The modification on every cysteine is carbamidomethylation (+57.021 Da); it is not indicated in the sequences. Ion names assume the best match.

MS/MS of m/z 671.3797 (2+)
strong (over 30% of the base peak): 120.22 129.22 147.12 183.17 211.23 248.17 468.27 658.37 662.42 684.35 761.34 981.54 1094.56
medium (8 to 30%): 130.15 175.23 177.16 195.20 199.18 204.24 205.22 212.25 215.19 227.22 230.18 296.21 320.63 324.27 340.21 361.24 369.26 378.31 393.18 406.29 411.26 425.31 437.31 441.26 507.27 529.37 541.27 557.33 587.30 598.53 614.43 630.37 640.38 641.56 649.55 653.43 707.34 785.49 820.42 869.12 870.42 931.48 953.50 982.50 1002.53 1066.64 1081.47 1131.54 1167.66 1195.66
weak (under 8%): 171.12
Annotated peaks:
y1: 147.12
y2: 248.17
y3: 361.24
y5: 587.30
y6: 684.35
y7: 785.49
y7^2: 393.18
b1: 183.17
b5: 557.33
b6: 658.37
b9: 981.54
b10: 1094.56
b11: 1195.66
y2-H2O: 230.18
b3-H2O: 369.26
b4-NH3: 441.26
b6-H2O: 640.38
a5: 529.37
a6: 630.37
a9: 953.50
a10: 1066.64
a11: 1167.66
p-H2O^2: 662.42
imm(F): 120.22
b6-H2O+i: 641.56
b9+i: 982.50
Top candidate: (+26)-RGFAVTPPELTK, 80%; alternatively none of these, 20%
Neutral mass: 1340.745 Da

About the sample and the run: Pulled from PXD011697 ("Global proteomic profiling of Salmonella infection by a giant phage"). Origin (species): Salmonella phage SPN3US. Sample conditions: material: cells; medium: M9CA medium with glucose. The protease used was trypsin. The experiment used Orbitrap Fusion Lumos as its mass spectrometer. Expect fragment mass errors of up to 0.5 m/z.